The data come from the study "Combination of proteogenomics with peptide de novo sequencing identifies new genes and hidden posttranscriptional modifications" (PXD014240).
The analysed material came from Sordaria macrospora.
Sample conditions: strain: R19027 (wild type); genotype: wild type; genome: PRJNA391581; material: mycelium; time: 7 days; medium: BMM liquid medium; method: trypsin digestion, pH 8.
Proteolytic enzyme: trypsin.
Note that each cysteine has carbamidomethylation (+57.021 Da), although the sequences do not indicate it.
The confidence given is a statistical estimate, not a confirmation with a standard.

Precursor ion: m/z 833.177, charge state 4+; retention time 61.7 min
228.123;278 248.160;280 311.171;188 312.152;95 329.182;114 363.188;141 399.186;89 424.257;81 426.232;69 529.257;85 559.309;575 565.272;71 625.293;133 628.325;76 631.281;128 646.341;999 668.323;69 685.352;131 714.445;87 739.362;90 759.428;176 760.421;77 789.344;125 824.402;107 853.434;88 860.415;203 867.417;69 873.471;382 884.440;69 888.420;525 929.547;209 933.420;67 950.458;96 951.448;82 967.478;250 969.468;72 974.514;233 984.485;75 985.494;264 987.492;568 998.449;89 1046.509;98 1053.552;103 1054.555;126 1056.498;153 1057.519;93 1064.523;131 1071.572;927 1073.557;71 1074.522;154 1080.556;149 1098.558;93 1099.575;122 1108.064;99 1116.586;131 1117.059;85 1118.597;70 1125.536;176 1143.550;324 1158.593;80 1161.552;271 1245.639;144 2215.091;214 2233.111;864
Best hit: NLTLNEAQTLPPSPHDTGVVSSPTNISPVDTK (prob. 0.90)
Mods: none
Elemental formula: C143H233N39O52
Calculated monoisotopic mass: 3328.6787 Da
Intensity explained: 51%
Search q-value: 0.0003
Protein's organism: Sordaria macrospora
Observed mass: 3328.679 Da
Order not fixed by the main ion series: N1-T3, L4-E6, A7-Q8, L10-V20, P28-V29, T31-K32
Labelled peaks:
228.123;278(n/a) 248.160;280(y(2)) 311.171;188(b(3)-H2O) 312.152;95(b(3)-NH3) 329.182;114(b(3)) 363.188;141(y(3)) 399.186;89(SPVD internal) 424.257;81(b(4)-H2O) 426.232;69(PTNI internal) 529.257;85(n/a) 559.309;575(y(5)) 565.272;71(n/a) 625.293;133(n/a) 628.325;76(y(6)-H2O) 631.281;128(PPSPHD internal) 646.341;999(y(6)) 668.323;69(b(6)-NH3) 685.352;131(b(6)) 714.445;87(n/a) 739.362;90(b(7)-NH3) 759.428;176(y(7)) 760.421;77(n/a) 789.344;125(n/a) 824.402;107(n/a) 853.434;88(n/a) 860.415;203(n/a) 867.417;69(b(8)-NH3) 873.471;382(y(8)) 884.440;69(b(8)) 888.420;525(n/a) 929.547;209(n/a) 933.420;67(n/a) 950.458;96(n/a) 951.448;82(n/a) 967.478;250(b(9)-H2O) 969.468;72(n/a) 974.514;233(y(9)) 984.485;75(b(19)-H2O++) 985.494;264(b(9)) 987.492;568(n/a) 998.449;89(n/a) 1046.509;98(n/a) 1053.552;103(y(10)-H2O) 1054.555;126(y(10)-H2O 13C) 1056.498;153(n/a) 1057.519;93(n/a) 1064.523;131(n/a) 1071.572;927(y(10)) 1073.557;71(n/a) 1074.522;154(n/a) 1080.556;149(n/a) 1098.558;93(n/a) 1099.575;122(n/a) 1108.064;99(n/a) 1116.586;131(n/a) 1117.059;85(n/a) 1118.597;70(n/a) 1125.536;176(n/a) 1143.550;324(n/a) 1158.593;80(y(11)) 1161.552;271(n/a) 1245.639;144(y(12)) 2215.091;214(y(22)-NH3) 2233.111;864(n/a)